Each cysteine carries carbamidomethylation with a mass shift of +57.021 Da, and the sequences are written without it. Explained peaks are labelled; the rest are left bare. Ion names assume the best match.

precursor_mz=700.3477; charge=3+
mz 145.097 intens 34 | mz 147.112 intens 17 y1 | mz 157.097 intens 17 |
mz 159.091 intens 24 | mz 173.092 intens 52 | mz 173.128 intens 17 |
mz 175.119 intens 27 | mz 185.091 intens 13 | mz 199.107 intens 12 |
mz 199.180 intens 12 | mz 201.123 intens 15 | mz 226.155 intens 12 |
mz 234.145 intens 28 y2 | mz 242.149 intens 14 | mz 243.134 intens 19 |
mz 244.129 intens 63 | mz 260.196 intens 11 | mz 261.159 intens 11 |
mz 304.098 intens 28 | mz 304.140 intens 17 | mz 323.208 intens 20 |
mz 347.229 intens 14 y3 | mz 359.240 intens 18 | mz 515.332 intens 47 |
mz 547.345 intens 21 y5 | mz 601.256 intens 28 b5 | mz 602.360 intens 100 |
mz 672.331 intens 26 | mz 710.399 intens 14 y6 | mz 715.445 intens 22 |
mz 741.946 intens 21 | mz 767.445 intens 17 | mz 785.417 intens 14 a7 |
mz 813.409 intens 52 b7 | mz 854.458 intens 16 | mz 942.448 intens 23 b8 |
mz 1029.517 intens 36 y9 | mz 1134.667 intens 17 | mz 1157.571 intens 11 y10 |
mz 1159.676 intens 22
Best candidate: REEEGVLEQGDFYSLLSK
Confidence: 99%
Lower-ranked matches: none
Modified residues: none; Backbone bonds with an ion: 9 of 17; Protein match: Peptidyl-glycine alpha-amidating monooxygenase (PAM, P10731); Protein's organism: Bos taurus; Observed mass: 2098.021 Da; Order not shown by the fragments: R1-G5, V6-L7, G10-F12, S14-L15
Probable co-eluting peptide: DKDDQEWESPSPPKPTVFISGVIAR, charge 4, m/z 700.35; its peaks: y1 175.119, b2 244.129, y3 359.240, y5 515.332, y6 602.360, y7 715.445, y11 1159.676

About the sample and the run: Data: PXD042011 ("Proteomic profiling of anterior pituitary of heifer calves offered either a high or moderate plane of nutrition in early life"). Sampled organism(s): Bos taurus. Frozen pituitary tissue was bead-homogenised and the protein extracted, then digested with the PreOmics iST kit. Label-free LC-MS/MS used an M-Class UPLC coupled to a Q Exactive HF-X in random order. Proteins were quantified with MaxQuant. Experimental condition: material: anterior pituitary; time: 21 weeks of age. Digestion enzyme: trypsin. The experiment used HCD for fragmentation.